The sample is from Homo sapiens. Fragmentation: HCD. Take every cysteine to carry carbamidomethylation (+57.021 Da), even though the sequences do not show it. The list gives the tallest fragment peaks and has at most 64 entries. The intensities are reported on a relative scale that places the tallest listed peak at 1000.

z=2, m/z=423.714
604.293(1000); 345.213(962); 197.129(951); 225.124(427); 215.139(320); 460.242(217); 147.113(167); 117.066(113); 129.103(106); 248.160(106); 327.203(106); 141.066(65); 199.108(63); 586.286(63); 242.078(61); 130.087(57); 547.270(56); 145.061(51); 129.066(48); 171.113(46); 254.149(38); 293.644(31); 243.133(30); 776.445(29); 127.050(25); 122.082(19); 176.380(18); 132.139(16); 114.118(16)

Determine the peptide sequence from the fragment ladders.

A precursor at m/z 423.714 with charge 2+ means a neutral mass of 845.413 Da.

Reading the y ions from the C-terminus, with water plus a proton (19.018) as the start:
y1 147.113: +128.095 = K
y2 248.160: +101.047 = T
y3 345.213: +97.053 = P
y4 460.242: +115.029 = D
y5 547.270: +87.028 = S
y6 604.293: +57.023 = G
From the last y ion to the intact peptide (MH+): 242.13 = perhaps E + L/I, or K + N (order unknown)

Partial sequence: [gap 242.13]GSDPTK.

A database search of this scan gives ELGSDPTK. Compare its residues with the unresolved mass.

242.13 Da is EL, whose residues add up to 242.127.
Whole peptide: calculated 845.413 Da, measured 845.413.

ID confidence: almost certain
Matched peaks: int(GS-CO) (117.066), int(GS-H2O) (127.050), y(1)-H2O (129.103), y(1)-NH3 (130.087), int(GS) (145.061), y(1) (147.113), int(LG) (171.113), int(PT) (199.108), a(2) (215.139), b(2)-H2O (225.124), b(2) (243.133), y(2) (248.160), y(6)-H2O^2 (293.644), y(3)-H2O (327.203), y(3) (345.213), y(4) (460.242), y(5) (547.270), y(6)-H2O (586.286), y(6) (604.293)